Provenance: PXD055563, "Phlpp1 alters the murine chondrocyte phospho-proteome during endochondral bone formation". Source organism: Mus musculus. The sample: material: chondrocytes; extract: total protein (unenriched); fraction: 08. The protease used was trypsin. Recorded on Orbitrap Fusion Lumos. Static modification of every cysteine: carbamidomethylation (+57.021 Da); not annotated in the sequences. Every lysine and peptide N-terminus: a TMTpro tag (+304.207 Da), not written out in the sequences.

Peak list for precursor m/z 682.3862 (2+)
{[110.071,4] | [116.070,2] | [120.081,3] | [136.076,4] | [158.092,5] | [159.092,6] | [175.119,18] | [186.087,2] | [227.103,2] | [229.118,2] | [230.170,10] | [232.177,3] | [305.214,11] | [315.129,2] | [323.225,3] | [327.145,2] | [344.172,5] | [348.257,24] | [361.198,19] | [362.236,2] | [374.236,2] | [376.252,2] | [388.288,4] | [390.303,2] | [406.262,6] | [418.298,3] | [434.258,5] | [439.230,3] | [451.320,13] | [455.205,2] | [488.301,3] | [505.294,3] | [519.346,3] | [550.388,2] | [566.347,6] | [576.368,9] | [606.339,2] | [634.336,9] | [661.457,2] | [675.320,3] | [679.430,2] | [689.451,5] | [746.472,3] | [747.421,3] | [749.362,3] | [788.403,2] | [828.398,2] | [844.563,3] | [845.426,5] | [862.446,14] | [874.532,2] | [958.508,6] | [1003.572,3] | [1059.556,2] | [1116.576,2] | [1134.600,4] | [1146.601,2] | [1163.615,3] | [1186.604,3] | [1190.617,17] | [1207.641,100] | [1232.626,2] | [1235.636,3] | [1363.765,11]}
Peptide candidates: {"TLGLGQEWR": "very strong"}
PTMs: only the fixed ones; Molecular formula: C55[13C]7H99N15[15N]2O17; Calculated monoisotopic mass: 1362.7580 Da; Intensity explained: 31%; Protein's organism: Mus musculus; Measured neutral mass: 1362.758 Da
Labelled peaks:
ion	m/z
y1	175.119
y2	361.198
y5	675.320
y6	788.403
y7	845.426
y8	958.508
b1	406.262
b2	519.346
b3	576.368
b4	689.451
b5	746.472
b6	874.532
b7	1003.572
y1-NH3	158.092
y2-NH3	344.172
y7-NH3	828.398
a4	661.457
p	1363.765
internal GQE	315.129
Imm-W	159.092
cleaved tag	305.214
Probably co-isolated: EAELDMNEELDK, charge 3, m/z 682.02; its peaks: y1 451.320, b2 505.294, y2 566.347, b3 634.336, y3 679.430, b4 747.421, b5 862.446